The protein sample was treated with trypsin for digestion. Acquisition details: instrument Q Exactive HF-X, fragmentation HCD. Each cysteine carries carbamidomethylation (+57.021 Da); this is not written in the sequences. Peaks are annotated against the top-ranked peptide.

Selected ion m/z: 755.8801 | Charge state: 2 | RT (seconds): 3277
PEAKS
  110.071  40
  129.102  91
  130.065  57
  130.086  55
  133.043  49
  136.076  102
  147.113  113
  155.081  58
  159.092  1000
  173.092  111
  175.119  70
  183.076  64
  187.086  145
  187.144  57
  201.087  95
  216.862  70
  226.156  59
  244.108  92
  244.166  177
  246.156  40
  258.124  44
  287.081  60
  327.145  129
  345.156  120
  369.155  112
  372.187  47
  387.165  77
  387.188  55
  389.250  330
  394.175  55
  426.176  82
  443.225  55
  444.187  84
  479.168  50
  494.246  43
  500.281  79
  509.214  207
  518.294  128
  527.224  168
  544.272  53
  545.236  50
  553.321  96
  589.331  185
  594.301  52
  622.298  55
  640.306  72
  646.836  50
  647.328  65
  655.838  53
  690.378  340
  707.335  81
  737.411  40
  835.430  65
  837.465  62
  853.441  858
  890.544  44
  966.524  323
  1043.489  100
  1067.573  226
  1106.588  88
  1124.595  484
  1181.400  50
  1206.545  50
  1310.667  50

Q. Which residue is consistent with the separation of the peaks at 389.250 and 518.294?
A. The gap comes to 129.044. The residue that fits is glutamate (E), residue mass 129.043.

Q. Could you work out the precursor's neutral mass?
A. 1509.746 Da, from (m/z − 1.00728) × 2.

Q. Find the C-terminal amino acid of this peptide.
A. K, that is, lysine.

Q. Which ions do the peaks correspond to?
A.
y1+: 147.113
y2+: 389.250
y3+: 518.294
y4+: 589.331
y5+: 690.378
y6+: 853.441
y7+: 966.524
y8+: 1067.573
y9+: 1124.595
y10+: 1310.667
y10++: 655.838
b2+: 201.087
b3+: 387.165
b4+: 444.187
b5+: 545.236
y1-H2O+: 129.102
y1-NH3+: 130.086
y3-H2O+: 500.281
y6-H2O+: 835.430
y9-H2O+: 1106.588
y10-H2O++: 646.836
y10-NH3++: 647.328
b2-H2O+: 183.076
b3-H2O+: 369.155
b4-H2O+: 426.176
b5-H2O+: 527.224
b6-H2O+: 640.306
a2+: 173.092
int(WG): 244.108
int(AW): 258.124
int(WGT-H2O): 327.145
int(WGT): 345.156
int(EK[+114.0429]): 372.187
int(AEK[+114.0429]): 443.225
int(TAEK[+114.0429]): 544.272
immonium Y: 136.076
immonium W: 159.092

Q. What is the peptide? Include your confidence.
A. EAWGTIYTAEK[+114.0429]K
Chance of being right: 0.99

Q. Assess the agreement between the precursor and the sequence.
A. Calculated m/z 755.8805 implies an error of -0.5 ppm.